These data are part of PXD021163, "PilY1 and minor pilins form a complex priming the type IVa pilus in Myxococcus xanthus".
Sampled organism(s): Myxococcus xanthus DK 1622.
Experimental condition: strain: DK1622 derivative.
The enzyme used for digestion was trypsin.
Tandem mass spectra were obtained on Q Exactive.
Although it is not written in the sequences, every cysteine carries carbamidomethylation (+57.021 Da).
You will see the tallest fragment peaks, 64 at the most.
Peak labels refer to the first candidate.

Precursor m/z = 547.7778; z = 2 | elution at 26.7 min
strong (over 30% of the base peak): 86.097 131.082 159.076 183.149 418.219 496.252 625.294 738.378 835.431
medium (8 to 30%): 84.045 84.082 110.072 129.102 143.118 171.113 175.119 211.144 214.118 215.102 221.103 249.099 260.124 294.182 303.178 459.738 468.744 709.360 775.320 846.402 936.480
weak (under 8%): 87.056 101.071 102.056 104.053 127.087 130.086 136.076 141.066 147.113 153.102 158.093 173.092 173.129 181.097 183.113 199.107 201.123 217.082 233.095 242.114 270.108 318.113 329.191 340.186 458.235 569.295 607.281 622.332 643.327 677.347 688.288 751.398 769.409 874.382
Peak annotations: 175.119 -> y1, 496.252 -> y4, 625.294 -> y5, 738.378 -> y6, 835.431 -> y7, 418.219 -> y7++, 936.480 -> y8, 468.744 -> y8++, 159.076 -> b2, 260.124 -> b3, 158.093 -> y1-NH3, 607.281 -> y5-H2O, 459.738 -> y8-H2O++, 141.066 -> b2-H2O, 242.114 -> b3-H2O, 131.082 -> a2, 171.113 -> internal TP-CO, 173.092 -> internal AT, 181.097 -> internal TP-H2O, 183.149 -> internal PL-CO, 199.107 -> internal TP, 211.144 -> internal PL, 340.186 -> internal PLE, 84.045 -> imm E-H2O, 86.097 -> imm L/I, 102.056 -> imm E, 136.076 -> imm Y
Ranked matches:
1. SATPLEGTYR (0.99)
Modified residues: none; Precursor mass error: +0.6 ppm; Bonds covered: 6 of 9; Organism: Myxococcus xanthus; Precursor neutral mass: 1093.541 Da; Order taken from the database: S1-A2, G7-Y9
Likely co-fragmented peptide: KPEDVVTVSDDEGPR/3 at m/z 548.27, with 329.191 -> y3, 458.235 -> y4, 569.295 -> b5, 688.288 -> y6, 769.409 -> b7, 775.320 -> y7